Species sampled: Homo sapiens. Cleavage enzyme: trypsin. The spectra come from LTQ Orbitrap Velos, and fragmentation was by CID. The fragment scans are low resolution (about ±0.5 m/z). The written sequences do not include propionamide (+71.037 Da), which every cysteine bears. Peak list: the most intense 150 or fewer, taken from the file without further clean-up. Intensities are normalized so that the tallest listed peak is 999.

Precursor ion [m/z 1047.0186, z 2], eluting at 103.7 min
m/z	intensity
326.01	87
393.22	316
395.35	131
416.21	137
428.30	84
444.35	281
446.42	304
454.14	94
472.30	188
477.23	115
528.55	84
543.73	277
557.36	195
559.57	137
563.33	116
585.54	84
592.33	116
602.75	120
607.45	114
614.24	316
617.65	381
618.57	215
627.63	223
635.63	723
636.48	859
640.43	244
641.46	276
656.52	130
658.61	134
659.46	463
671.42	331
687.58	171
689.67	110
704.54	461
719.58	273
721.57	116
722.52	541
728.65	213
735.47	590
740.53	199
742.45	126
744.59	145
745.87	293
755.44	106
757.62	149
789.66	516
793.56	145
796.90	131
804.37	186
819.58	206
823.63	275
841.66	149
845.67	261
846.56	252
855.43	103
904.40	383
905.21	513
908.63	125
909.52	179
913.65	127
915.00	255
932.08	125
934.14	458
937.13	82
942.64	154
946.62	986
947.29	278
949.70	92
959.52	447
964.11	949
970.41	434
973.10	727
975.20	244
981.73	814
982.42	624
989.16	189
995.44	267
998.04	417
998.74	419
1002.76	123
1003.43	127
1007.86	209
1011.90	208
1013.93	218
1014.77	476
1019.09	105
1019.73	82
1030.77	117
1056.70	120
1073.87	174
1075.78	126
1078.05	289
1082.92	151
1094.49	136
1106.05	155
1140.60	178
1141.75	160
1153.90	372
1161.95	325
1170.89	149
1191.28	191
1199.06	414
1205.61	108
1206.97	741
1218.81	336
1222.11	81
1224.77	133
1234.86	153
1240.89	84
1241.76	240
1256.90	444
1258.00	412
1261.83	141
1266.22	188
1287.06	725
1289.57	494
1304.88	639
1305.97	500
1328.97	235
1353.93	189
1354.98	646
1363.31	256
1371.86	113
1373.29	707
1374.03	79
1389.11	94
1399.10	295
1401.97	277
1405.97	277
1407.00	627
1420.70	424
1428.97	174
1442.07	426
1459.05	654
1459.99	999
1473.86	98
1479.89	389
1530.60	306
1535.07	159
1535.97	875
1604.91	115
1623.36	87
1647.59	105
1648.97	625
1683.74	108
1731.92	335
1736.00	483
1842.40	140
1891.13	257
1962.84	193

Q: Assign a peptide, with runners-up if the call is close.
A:
#1 AASELYSPLSGEVTEINEAL: 0.98

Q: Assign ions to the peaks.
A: [(446.42, "y4"), (559.57, "y5"), (789.66, "y7"), (1161.95, "y11"), (1371.86, "y13"), (1459.05, "y14"), (635.63, "b6"), (722.52, "b7"), (819.58, "b8"), (1019.73, "b10"), (1304.88, "b13"), (1405.97, "b14"), (1535.07, "b15"), (1891.13, "b18"), (1056.70, "y10-18"), (1353.93, "y13-18"), (704.54, "b7-18"), (607.45, "a6"), (1305.97, "b13 iso1")]